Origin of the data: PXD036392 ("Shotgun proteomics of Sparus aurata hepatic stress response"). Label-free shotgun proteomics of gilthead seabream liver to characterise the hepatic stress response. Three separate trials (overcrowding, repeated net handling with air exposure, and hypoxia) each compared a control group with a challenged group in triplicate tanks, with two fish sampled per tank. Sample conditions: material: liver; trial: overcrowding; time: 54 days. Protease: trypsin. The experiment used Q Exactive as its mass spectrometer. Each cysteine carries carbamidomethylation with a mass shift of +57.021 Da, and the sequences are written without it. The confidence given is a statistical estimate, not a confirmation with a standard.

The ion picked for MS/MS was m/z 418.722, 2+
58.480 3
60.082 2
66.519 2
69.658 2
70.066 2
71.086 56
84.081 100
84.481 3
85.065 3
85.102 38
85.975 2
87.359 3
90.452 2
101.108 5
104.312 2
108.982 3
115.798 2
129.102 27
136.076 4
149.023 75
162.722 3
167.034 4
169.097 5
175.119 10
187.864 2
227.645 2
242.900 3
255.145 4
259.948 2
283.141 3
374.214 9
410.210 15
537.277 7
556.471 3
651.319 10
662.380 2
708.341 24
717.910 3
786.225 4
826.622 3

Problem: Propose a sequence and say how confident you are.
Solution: KGNYAQR
Chance of being right: 99%

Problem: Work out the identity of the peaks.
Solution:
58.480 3 unknown
60.082 2 unknown
66.519 2 unknown
69.658 2 unknown
70.066 2 unknown
71.086 56 unknown
84.081 100 imm K-NH3
84.481 3 unknown
85.065 3 unknown
85.102 38 unknown
85.975 2 unknown
87.359 3 unknown
90.452 2 unknown
101.108 5 a1
104.312 2 unknown
108.982 3 unknown
115.798 2 unknown
129.102 27 unknown
136.076 4 imm Y
149.023 75 unknown
162.722 3 unknown
167.034 4 unknown
169.097 5 b2-NH3
175.119 10 y1
187.864 2 unknown
227.645 2 unknown
242.900 3 unknown
255.145 4 unknown
259.948 2 unknown
283.141 3 b3-NH3
374.214 9 y3
410.210 15 precursor-NH3^2
537.277 7 y4
556.471 3 unknown
651.319 10 y5
662.380 2 unknown
708.341 24 y6
717.910 3 unknown
786.225 4 unknown
826.622 3 unknown

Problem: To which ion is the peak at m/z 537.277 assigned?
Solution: The ion at m/z 537.277 is y4, corresponding to the last 4 residues (YAQR), charge 1+.